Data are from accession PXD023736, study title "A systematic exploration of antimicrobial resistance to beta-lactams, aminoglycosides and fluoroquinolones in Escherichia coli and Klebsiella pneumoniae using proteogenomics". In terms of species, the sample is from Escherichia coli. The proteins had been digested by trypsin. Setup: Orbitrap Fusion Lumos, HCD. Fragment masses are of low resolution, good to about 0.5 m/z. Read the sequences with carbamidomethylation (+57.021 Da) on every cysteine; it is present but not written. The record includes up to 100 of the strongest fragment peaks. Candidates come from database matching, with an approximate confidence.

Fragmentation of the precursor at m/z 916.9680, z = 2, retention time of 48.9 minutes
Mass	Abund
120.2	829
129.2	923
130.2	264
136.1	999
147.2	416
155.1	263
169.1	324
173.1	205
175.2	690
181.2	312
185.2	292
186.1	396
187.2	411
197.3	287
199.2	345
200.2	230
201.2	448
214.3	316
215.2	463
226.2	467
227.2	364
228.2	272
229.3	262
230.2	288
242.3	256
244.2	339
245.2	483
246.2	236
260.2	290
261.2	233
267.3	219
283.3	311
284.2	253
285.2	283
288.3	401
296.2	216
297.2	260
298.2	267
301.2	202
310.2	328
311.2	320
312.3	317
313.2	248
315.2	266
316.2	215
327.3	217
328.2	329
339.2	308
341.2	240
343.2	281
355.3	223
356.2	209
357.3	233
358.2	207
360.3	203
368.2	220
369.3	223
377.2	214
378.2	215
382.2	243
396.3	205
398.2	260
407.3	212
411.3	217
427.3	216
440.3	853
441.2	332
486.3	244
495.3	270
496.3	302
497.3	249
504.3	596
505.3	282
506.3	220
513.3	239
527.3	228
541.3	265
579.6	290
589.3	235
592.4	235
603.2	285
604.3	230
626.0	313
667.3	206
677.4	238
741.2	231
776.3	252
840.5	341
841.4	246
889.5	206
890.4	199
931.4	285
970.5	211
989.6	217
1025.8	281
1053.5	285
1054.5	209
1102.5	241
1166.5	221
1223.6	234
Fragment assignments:
136.1: imm Y
129.2: y1-H2O
440.3: y7 2+
504.3: y4
215.2: b2
147.2: y1
187.2: a2
840.5: b7
328.2: b3
310.2: b3-H2O
260.2: y2
197.3: b2-H2O
1053.5: b9
242.3: y2-H2O
486.3: y4-H2O
741.2: b6
1166.5: b10
407.3: y3
1054.5: b9 iso1
667.3: y5
Putative IDs:
* DVLM(ox)EHVNVLYPM(ox)LK, very strong
Formula: C82H133N19O24S2; Calculated mass: 1831.9212 Da; Error: +0.1 ppm; Backbone bonds with an ion: 11 of 14; Species: Escherichia coli; Order not fixed by the main ion series: D1-V2, M4-H6